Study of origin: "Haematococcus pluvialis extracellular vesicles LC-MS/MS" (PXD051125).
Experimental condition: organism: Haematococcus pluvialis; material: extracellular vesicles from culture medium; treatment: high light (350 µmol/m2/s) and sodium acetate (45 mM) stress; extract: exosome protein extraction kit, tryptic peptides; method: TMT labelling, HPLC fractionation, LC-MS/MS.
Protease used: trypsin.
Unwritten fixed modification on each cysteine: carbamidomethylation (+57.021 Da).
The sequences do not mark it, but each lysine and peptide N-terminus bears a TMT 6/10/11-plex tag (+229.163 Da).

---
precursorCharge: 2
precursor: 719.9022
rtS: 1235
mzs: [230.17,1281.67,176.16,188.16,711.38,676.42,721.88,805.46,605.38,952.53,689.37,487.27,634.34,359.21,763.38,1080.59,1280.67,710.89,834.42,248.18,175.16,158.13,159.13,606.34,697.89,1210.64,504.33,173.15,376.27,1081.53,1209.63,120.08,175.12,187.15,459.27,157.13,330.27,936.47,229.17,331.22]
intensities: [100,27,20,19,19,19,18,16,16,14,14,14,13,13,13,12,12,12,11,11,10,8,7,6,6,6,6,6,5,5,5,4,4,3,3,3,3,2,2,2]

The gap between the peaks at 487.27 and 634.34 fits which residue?
The spacing comes out at 147.07. That corresponds to phenylalanine (F), residue mass 147.07.

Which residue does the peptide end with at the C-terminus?
K, that is, lysine.

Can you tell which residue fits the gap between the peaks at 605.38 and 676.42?
Subtraction gives 71.04, which matches the residue mass of alanine (A) (71.04).

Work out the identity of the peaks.
376.27  y1 +K
504.33  y2 +Q
605.38  y3 +T
676.42  y4 +A
805.46  y5 +E
952.53  y6 +F
1080.59  y7 +Q
359.21  b1 +E
487.27  b2 +Q
634.34  b3 +F
763.38  b4 +E
834.42  b5 +A
331.22  a1
459.27  a2
606.34  a3
710.89  prec-H2O++
711.38  prec-NH3++
120.08  imm. F
230.17  cleaved tag

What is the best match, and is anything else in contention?
EQFEATQK
Chance of being right: 99%

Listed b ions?
b1, b2, b3, b4 and b5.

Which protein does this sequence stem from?
Importin subunit alpha (HaLaN_05616, A0A699YLW7, Haematococcus lacustris), residues 83 to 90.

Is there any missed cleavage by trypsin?
It has none.